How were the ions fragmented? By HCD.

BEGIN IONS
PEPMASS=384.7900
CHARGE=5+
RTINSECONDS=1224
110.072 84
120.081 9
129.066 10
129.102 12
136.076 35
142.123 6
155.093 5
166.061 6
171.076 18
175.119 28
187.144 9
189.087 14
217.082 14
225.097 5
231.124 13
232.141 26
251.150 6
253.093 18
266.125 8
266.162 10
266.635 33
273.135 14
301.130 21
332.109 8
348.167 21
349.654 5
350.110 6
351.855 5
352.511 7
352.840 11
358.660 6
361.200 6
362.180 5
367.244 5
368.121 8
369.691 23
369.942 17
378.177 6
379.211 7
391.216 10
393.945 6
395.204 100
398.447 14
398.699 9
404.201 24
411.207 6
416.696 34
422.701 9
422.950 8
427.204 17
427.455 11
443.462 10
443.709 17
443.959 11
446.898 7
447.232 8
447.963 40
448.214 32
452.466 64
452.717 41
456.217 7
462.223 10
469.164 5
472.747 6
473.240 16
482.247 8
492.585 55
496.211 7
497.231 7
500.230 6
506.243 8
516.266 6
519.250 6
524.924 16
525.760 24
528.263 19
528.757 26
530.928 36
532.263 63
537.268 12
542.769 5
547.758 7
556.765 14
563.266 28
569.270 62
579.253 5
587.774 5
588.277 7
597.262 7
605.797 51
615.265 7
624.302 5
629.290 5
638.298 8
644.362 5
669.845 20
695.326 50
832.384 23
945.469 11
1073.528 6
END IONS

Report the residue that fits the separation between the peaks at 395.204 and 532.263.
That is a gap of 137.059, so it matches histidine (H) (residue mass 137.059).

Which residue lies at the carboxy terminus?
Arginine (R)

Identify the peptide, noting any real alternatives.
ITDDHKHQIHYHYGR
Certainty: firm

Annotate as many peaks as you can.
110.072 [imm(H)], 136.076 [imm(Y)], 175.119 [y1+], 187.144 [a2+], 189.087 [int TD-CO], 217.082 [int TD], 225.097 [int DH-CO], 232.141 [y2+], 251.150 [int IH], 253.093 [int DH], 266.125 [int HQ], 266.162 [int HK], 266.635 [y4++], 273.135 [int HY-CO], 301.130 [int HY], 332.109 [int TDD], 348.167 [y5++], 368.121 [int DDH], 378.177 [y3-NH3+], 379.211 [int HQI], 395.204 [y3+], 404.201 [y9+++], 416.696 [y6++], 446.898 [y10+++], 447.232 [y10+++ isotope], 469.164 [int TDDH], 473.240 [y7++], 492.585 [y11+++], 496.211 [int DDHK], 516.266 [int HQIH], 528.757 [y8-NH3++], 530.928 [y12+++], 532.263 [y4+], 537.268 [y8++], 569.270 [y13+++], 605.797 [y9++], 669.845 [y10++], 695.326 [y5+], 832.384 [y6+], 945.469 [y7+], 1073.528 [y8+]

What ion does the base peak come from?
Identity of m/z 395.204: y3+ - the last 3 residues (YGR), charge 1+.

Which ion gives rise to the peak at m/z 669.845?
That peak, m/z 669.845, is y10++: the last 10 residues (KHQIHYHYGR), charge 2+.